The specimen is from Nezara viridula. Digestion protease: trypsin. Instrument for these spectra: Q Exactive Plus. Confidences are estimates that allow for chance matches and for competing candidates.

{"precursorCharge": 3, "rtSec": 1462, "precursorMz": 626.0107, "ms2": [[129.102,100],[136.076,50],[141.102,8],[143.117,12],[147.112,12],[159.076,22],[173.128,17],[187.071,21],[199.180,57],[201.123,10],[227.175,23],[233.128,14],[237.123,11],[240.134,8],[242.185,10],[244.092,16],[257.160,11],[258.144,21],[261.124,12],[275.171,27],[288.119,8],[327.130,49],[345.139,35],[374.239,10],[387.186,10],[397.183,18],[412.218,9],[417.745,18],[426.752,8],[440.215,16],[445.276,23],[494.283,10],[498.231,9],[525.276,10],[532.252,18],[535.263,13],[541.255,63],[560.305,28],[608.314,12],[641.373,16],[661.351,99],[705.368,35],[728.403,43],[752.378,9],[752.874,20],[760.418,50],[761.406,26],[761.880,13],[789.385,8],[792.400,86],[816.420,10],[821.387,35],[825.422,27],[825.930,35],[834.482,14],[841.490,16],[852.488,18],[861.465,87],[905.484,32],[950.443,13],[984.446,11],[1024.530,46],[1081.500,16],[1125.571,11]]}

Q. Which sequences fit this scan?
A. {"LLKPGNQTYTVTDAVQK": 0.99}

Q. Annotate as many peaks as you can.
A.
- y1-H2O, 129.102
- immonium Y, 136.076
- y1, 147.112
- internal TV-CO, 173.128
- a2, 199.180
- internal TV, 201.123
- b2, 227.175
- internal LK, 242.185
- y2-H2O, 257.160
- y2-NH3, 258.144
- y2, 275.171
- internal TDA, 288.119
- y3, 374.239
- internal VTDA, 387.186
- internal PGNQ, 397.183
- b8-H2O++, 417.745
- b8++, 426.752
- y4, 445.276
- internal PGNQT, 498.231
- y5, 560.305
- y6, 661.351
- y14-H2O++, 752.378
- y7, 760.418
- y15-H2O++, 816.420
- y15++, 825.422
- y15++ isotope, 825.930
- b8-H2O, 834.482
- b8, 852.488
- y8, 861.465
- y9, 1024.530
- y10, 1125.571
Probable co-eluting peptide: DAGTISGLNVM[+15.9949]R/2 at m/z 625.31, with b2 187.071, b3 244.092, b4 345.139, y4 535.263, y6 705.368, y7 792.400, y8 905.484